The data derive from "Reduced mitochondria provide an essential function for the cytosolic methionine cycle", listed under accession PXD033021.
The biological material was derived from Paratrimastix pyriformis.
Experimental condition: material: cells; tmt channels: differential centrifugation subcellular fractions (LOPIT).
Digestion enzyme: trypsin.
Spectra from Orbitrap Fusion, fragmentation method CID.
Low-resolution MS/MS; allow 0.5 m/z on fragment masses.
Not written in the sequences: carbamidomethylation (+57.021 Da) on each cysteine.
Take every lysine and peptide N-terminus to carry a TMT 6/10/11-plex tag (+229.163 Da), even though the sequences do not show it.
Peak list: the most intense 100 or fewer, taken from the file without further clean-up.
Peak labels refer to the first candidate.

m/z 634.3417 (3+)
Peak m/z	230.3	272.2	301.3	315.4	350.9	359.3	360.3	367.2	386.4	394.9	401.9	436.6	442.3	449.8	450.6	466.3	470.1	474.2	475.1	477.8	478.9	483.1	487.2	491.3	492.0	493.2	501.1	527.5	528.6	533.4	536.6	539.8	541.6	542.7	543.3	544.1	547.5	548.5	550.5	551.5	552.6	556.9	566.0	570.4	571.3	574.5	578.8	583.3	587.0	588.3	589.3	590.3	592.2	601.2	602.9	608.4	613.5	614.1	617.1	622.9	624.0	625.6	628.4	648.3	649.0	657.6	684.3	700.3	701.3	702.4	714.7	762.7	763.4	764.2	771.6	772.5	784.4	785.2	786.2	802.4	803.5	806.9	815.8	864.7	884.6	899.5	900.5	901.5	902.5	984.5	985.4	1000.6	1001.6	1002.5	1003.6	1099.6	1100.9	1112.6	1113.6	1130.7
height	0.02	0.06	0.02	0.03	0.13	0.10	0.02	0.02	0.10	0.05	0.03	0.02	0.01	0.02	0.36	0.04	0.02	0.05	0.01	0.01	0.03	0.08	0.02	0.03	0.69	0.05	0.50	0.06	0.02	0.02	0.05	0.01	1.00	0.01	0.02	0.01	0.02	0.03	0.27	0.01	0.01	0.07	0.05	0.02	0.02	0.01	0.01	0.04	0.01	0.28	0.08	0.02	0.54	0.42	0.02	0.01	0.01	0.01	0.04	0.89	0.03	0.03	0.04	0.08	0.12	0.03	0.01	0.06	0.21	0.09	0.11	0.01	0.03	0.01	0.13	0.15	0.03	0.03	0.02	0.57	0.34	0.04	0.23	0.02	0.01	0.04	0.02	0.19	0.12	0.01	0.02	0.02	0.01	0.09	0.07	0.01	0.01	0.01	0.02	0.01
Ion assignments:
272.2: y2
359.3: y3
474.2: y4
588.3: y5
701.3: y6
802.4: y7
401.9: y7^2
901.5: y8
1002.5: y9
566.0: y10^2
466.3: b2
315.4: b3^2
700.3: b4
350.9: b4^2
771.6: b5
386.4: b5^2
899.5: b6
501.1: b7^2
550.5: b8^2
714.7: b11^2
815.8: b13^2
784.4: y7-18
492.0: b7-18^2
541.6: b8-18^2
648.3: b10-18^2
601.2: b9^2 or y11^2
360.3: y3 M+1
475.1: y4 M+1
589.3: y5 M+1
702.4: y6 M+1
803.5: y7 M+1
900.5: b6 M+1
902.5: y8 M+1
1003.6: y9 M+1
Likeliest peptide: HVYAAQTVTINDSPR, 0.99
PTMs: only the fixed ones
Chemical formula: C80[13C]4H134N23[15N]O26
Monoisotopic mass: 1900.0006 Da
Error: +1.4 ppm
Share of listed intensity explained: 64%
Bond coverage: 12 of 14
Neutral mass: 1900.003 Da
Order not fixed by the main ion series: H1-V2, P14-R15